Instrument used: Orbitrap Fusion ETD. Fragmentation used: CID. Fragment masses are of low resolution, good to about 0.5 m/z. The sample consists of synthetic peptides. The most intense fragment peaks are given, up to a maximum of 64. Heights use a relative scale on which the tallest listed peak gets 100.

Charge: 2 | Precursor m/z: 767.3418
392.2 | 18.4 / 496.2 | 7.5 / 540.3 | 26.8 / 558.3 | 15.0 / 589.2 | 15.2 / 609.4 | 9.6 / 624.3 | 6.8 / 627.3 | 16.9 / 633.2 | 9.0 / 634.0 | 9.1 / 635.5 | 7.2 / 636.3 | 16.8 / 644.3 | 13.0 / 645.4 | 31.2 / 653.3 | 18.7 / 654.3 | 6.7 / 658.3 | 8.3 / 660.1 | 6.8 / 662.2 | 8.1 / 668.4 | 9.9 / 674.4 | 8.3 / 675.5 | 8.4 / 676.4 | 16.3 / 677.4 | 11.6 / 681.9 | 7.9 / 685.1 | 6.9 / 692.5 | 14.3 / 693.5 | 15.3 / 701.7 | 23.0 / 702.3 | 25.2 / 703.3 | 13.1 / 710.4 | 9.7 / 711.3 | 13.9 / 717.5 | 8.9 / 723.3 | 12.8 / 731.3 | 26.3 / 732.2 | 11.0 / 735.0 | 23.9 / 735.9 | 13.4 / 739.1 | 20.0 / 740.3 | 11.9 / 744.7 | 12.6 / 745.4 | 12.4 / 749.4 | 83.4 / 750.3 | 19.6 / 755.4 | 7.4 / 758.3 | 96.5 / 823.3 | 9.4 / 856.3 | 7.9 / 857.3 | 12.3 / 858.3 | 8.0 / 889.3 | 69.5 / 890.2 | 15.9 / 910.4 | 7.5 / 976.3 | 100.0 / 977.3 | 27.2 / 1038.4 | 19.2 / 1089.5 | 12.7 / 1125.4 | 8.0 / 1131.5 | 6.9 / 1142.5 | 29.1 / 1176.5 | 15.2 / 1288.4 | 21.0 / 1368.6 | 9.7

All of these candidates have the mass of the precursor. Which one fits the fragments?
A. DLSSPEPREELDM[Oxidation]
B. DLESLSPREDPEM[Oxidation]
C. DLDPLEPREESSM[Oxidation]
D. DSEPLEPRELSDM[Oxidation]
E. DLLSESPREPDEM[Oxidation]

B, sequence DLESLSPREDPEM[Oxidation].

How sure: 0.99
Fragment assignments:
y_3: 392.2
b_5-H2O: 540.3
b_5: 558.3
b_6-H2O: 627.3
y_5: 636.3
b_6: 645.4
y_11^2: 653.3
b_12^2: 685.1
precursor-H2O^2: 758.3
y_7: 889.3
y_7 iso1: 890.2
y_8: 976.3
y_8 iso1: 977.3
y_9: 1089.5
b_10-NH3: 1125.4
b_10: 1142.5
y_10: 1176.5
b_12: 1368.6